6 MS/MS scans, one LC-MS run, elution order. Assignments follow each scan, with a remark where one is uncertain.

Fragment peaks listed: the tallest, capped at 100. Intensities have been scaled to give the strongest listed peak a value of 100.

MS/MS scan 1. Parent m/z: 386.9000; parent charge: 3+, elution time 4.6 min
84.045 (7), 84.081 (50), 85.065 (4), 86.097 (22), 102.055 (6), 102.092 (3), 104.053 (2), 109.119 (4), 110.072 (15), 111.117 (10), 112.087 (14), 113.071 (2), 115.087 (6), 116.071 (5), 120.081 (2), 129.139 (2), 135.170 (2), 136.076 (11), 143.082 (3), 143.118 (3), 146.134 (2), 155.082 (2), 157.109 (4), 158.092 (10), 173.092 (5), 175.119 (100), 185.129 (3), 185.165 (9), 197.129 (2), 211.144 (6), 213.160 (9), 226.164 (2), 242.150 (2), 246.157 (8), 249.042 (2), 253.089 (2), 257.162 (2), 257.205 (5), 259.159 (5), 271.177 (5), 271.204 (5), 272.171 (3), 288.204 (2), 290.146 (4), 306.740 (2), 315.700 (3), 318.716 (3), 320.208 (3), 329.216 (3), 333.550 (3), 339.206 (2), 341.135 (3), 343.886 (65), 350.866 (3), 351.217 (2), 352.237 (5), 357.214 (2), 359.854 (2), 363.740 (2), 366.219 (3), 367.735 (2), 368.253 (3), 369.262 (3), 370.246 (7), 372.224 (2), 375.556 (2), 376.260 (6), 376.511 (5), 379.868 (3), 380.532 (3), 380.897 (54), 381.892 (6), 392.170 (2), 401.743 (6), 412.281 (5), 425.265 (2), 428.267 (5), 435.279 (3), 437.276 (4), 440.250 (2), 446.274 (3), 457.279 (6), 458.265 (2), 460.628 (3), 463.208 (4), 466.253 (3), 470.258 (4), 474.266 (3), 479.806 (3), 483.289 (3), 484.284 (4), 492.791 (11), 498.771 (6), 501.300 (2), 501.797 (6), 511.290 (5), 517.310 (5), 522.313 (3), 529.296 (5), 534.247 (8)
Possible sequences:
* EAK(me2)TALAK(me2)DR [90%]
Assigned peaks: 175.119 y1 | 290.146 y2 | 446.274 y3 | 517.310 y4 | 259.159 y4++ | 315.700 y5++ | 351.217 y6++ | 401.743 y7++ | 479.806 y8++ | 320.208 y8+++ | 343.886 y9+++ | 357.214 b3 | 458.265 b4 | 529.296 b5 | 435.279 b8++ | 492.791 b9++ | 157.109 y1-H2O | 158.092 y1-NH3 | 428.267 y3-H2O | 339.206 b3-H2O | 440.250 b4-H2O | 511.290 b5-H2O | 484.284 b9-NH3++ | 102.055 a1 | 173.092 a2 | 329.216 a3 | 501.300 a5 | 380.897 precursor-H2O+++ | 84.045 imm. E-H2O | 86.097 imm. L/I | 112.087 imm. R-NH3

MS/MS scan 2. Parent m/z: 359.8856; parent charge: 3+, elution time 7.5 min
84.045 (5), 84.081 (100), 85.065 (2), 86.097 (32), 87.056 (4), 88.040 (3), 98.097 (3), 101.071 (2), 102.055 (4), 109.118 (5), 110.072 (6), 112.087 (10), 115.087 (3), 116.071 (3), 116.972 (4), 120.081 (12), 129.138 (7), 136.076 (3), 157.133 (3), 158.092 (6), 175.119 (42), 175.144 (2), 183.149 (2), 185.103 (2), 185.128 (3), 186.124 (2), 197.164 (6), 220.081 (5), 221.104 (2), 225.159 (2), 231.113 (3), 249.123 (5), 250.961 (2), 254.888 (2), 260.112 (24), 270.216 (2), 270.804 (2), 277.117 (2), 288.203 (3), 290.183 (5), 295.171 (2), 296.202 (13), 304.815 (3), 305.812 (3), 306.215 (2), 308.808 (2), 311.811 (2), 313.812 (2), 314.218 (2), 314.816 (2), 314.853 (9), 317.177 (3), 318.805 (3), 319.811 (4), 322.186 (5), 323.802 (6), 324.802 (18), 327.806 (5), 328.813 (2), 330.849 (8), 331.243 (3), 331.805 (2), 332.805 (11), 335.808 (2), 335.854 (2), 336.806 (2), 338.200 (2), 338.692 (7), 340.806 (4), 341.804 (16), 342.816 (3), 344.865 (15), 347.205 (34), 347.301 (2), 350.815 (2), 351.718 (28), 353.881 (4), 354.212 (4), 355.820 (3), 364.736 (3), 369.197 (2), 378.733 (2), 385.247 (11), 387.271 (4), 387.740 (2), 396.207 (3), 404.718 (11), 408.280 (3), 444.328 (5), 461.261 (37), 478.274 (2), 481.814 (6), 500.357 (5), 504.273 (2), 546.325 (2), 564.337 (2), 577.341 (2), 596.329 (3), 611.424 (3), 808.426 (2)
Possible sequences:
* K(me2)LDNTK(me2)FR [85%]
Organism: Mus musculus
Assigned peaks: 175.119 y1 | 322.186 y2 | 290.183 y4++ | 347.205 y5++ | 808.426 y6 | 404.718 y6++ | 461.261 y7++ | 270.216 b2 | 385.247 b3 | 378.733 b6++ | 158.092 y1-NH3 | 338.200 y5-H2O++ | 338.692 y5-NH3++ | 396.207 y6-NH3++ | 129.138 a1 | 353.881 precursor-H2O+++ | 354.212 precursor-NH3+++ | 86.097 imm. L/I | 87.056 imm. N | 88.040 imm. D | 112.087 imm. R-NH3 | 120.081 imm. F

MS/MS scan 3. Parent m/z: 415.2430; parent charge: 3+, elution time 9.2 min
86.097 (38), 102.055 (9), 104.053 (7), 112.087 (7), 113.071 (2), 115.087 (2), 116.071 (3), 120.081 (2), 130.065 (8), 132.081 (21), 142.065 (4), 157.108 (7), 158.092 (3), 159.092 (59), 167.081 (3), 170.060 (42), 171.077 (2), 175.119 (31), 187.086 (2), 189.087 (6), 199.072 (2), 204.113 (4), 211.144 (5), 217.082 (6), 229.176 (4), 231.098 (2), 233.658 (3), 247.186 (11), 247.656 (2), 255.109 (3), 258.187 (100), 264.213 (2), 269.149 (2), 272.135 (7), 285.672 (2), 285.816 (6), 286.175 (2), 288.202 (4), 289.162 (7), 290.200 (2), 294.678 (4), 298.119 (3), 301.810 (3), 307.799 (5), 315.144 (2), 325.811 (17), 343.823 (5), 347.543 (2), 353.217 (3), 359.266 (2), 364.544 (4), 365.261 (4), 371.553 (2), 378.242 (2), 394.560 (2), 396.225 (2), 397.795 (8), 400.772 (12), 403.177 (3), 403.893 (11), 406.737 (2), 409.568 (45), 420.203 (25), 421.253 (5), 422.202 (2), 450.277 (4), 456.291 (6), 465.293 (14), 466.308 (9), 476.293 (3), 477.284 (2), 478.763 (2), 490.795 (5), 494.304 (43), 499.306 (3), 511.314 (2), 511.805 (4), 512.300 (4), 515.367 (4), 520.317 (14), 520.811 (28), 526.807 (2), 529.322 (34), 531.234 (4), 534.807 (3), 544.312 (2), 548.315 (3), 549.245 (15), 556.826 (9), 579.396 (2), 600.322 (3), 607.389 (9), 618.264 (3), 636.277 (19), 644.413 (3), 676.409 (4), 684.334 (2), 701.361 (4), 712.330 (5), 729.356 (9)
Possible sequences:
* WQEK(me2)EAK(me2)LR [90%]
Organism: Mus musculus
Assigned peaks: 175.119 y1 | 288.202 y2 | 515.367 y4 | 258.187 y4++ | 644.413 y5 | 400.772 y6++ | 465.293 y7++ | 529.322 y8++ | 353.217 y8+++ | 315.144 b2 | 729.356 b5 | 478.763 b7++ | 157.108 y1-H2O | 158.092 y1-NH3 | 456.291 y7-H2O++ | 520.317 y8-H2O++ | 520.811 y8-NH3++ | 298.119 b2-NH3 | 712.330 b5-NH3 | 701.361 a5 | 409.568 precursor-NH3+++ | 286.175 internal-EK(me2) | 86.097 imm. L/I | 102.055 imm. E | 112.087 imm. R-NH3 | 159.092 imm. W

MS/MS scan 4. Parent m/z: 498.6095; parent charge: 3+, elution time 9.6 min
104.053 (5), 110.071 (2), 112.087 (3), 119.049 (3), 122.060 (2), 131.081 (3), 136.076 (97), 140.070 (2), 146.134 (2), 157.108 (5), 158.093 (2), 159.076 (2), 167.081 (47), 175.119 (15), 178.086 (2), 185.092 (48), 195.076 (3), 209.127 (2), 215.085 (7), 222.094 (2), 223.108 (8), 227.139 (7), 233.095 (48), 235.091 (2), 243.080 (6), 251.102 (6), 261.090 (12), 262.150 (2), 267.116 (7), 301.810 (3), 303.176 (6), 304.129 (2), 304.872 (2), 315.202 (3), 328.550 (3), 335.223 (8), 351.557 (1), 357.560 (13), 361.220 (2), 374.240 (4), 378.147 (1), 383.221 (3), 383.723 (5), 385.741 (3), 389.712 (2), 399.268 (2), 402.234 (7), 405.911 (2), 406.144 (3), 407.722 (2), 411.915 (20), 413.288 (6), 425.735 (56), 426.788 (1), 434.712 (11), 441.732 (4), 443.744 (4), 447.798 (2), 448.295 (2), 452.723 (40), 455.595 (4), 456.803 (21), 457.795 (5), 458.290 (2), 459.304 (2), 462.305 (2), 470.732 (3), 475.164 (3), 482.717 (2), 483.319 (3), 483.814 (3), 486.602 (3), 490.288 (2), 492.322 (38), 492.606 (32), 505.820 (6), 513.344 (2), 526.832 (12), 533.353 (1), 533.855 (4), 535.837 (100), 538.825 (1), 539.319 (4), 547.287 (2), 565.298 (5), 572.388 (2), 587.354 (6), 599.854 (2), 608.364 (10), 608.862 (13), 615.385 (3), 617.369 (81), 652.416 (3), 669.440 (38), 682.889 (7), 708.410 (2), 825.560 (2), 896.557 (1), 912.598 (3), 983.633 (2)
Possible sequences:
* EMYSASK(me2)PLK(me2)GAR [90%]
Assigned peaks: 175.119 y1 | 303.176 y3 | 459.304 y4 | 572.388 y5 | 669.440 y6 | 335.223 y6++ | 825.560 y7 | 413.288 y7++ | 912.598 y8 | 456.803 y8++ | 983.633 y9 | 492.322 y9++ | 535.837 y10++ | 357.560 y10+++ | 617.369 y11++ | 411.915 y11+++ | 682.889 y12++ | 455.595 y12+++ | 261.090 b2 | 157.108 y1-H2O | 158.093 y1-NH3 | 652.416 y6-NH3 | 447.798 y8-H2O++ | 483.319 y9-H2O++ | 526.832 y10-H2O++ | 608.364 y11-H2O++ | 608.862 y11-NH3++ | 243.080 b2-H2O | 406.144 b3-H2O | 233.095 a2 | 492.606 precursor-H2O+++ | 131.081 internal-SA-CO | 159.076 internal-SA | 223.108 internal-YS-CO | 251.102 internal-YS | 315.202 internal-ASK(me2) | 402.234 internal-SASK(me2) | 104.053 imm. M | 112.087 imm. R-NH3 | 136.076 imm. Y | 448.295 y8-H2O++ isotope

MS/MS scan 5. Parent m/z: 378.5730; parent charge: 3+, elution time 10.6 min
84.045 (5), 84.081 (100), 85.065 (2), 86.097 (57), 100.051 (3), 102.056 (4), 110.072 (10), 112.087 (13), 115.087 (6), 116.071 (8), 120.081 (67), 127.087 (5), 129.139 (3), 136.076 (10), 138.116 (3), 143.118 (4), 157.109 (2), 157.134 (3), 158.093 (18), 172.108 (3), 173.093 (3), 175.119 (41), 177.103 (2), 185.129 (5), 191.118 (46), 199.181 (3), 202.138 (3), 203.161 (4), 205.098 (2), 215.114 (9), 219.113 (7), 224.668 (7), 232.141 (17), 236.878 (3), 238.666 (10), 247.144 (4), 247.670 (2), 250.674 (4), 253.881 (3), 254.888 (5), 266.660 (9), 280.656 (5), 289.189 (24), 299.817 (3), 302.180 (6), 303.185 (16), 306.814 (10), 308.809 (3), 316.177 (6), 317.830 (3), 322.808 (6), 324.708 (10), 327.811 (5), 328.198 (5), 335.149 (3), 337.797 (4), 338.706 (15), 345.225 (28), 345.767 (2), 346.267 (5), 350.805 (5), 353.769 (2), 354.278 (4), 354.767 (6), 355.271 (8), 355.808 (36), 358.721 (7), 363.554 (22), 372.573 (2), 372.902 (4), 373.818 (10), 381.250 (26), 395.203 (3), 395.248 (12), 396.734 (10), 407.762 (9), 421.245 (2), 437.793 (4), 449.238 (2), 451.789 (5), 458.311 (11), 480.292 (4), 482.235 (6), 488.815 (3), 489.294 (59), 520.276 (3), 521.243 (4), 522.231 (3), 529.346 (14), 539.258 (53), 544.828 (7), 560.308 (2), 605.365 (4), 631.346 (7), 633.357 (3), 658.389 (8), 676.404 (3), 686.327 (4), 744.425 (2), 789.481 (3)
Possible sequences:
* K(me2)YK(me2)EALLGR [65%]
* (me2)-KYK(me2)EALLGR [25%]
Too few site-determining ions to place the modification firmly.
Organism: Mus musculus
Assigned peaks, taking the likeliest candidate: 175.119 y1 | 232.141 y2 | 345.225 y3 | 458.311 y4 | 529.346 y5 | 658.389 y6 | 407.762 y7++ | 489.294 y8++ | 238.666 b3++ | 605.365 b4 | 303.185 b4++ | 676.404 b5 | 338.706 b5++ | 789.481 b6 | 395.248 b6++ | 451.789 b7++ | 157.109 y1-H2O | 158.093 y1-NH3 | 215.114 y2-NH3 | 328.198 y3-NH3 | 129.139 a1 | 372.573 precursor-H2O+++ | 372.902 precursor-NH3+++ | 449.238 internal-YK(me2)E | 520.276 internal-YK(me2)EA | 84.045 imm. E-H2O | 86.097 imm. L/I | 102.056 imm. E | 112.087 imm. R-NH3 | 136.076 imm. Y

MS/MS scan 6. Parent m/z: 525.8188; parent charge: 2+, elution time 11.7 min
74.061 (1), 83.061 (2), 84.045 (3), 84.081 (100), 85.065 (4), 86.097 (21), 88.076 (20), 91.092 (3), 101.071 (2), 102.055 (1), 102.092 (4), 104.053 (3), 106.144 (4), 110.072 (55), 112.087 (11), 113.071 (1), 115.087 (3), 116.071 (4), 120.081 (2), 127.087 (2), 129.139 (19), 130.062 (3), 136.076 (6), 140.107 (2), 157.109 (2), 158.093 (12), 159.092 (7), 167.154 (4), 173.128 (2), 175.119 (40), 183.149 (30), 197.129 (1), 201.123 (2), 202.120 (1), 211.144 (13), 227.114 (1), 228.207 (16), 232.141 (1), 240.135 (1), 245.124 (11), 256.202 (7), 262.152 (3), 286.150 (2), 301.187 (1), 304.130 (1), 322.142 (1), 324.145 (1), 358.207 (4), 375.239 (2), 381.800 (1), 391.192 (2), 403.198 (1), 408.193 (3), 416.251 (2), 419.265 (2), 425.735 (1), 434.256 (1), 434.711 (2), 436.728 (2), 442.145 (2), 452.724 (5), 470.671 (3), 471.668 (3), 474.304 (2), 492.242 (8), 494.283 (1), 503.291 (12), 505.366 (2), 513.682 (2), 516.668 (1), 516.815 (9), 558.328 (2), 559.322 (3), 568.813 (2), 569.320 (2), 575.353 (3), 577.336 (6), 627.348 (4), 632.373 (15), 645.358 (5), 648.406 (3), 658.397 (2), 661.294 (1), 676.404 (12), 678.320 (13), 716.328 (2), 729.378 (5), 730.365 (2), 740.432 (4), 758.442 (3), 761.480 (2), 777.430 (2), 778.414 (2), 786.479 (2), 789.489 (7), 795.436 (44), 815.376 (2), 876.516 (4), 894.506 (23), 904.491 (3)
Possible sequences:
* (me2)-KVYGTVLSR [85%]
* K(me2)VYGTVLSR [5%]
Too few site-determining ions to place the modification firmly.
Organism: Mus musculus
Assigned peaks, taking the likeliest candidate: 175.119 y1 | 262.152 y2 | 375.239 y3 | 474.304 y4 | 575.353 y5 | 632.373 y6 | 795.436 y7 | 894.506 y8 | 256.202 b2 | 419.265 b3 | 577.336 b5 | 676.404 b6 | 789.489 b7 | 876.516 b8 | 157.109 y1-H2O | 158.093 y1-NH3 | 245.124 y2-NH3 | 358.207 y3-NH3 | 558.328 y5-NH3 | 777.430 y7-H2O | 778.414 y7-NH3 | 559.322 b5-H2O | 658.397 b6-H2O | 129.139 a1 | 228.207 a2 | 648.406 a6 | 516.815 precursor-H2O++ | 173.128 internal-TV-CO | 201.123 internal-TV | 304.130 internal-YGT-H2O | 322.142 internal-YGT | 74.061 imm. T | 84.081 imm. K-NH3 | 86.097 imm. L/I | 112.087 imm. R-NH3 | 136.076 imm. Y

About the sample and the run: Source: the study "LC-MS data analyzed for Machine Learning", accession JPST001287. Material from Mus musculus was analysed. Method study using machine learning to classify true peptide chromatographic peaks versus noise in LC-MS/MS data. Tryptic digests of a single mouse liver were analysed unlabelled for algorithm training and evaluation, and as a 1:1 mixture of light and heavy dimethyl-labelled peptides for a quantitative test. The sample: strain: C57BL/6; material: liver; health: healthy adult male; extract: tryptic and Lys-C peptides; mix: light and heavy dimethyl-labelled liver digest 1:1. Protein digestion was performed with trypsin. The instrument used was Q Exactive.